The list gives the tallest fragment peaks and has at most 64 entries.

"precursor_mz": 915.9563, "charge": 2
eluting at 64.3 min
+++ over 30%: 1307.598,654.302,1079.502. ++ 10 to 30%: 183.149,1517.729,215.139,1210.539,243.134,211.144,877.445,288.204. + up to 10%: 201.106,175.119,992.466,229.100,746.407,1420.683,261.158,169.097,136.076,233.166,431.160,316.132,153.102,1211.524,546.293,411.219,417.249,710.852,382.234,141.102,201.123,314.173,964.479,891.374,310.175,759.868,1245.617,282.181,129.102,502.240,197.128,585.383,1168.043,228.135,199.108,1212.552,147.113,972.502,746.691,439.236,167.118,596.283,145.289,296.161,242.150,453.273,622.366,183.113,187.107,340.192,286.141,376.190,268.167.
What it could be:
1. ELAPLPMSDMTVEELR (prob. 99%)
Modifications: none; Calculated monoisotopic mass: 1829.8903 Da; Mass error: +4.2 ppm; Cleavages seen: 13 of 15; Observed mass: 1829.898 Da
Assigned peaks: 141.10 internal-AP-28; 169.10 internal-AP; 175.12 y1; 183.11 internal-TV-18; 183.15 internal-PL-28; 201.11 internal-PM-28; 201.12 internal-TV; 211.14 internal-PL; 215.14 a2; 229.10 internal-PM; 243.13 b2; 282.18 internal-LAP; 288.20 y2; 296.16 b3-18; 314.17 b3; 316.13 internal-PMS; 411.22 b4; 417.25 y3; 431.16 internal-PMSD; 439.24 internal-PLPM; 546.29 y4; 654.30 y11^2; 710.85 y12^2; 746.41 y6; 877.45 y7; 992.47 y8; 1079.50 y9; 1210.54 y10; 1307.60 y11; 1420.68 y12; 1517.73 y13

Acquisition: Proteolysis was carried out with trypsin. The fragments were produced by HCD.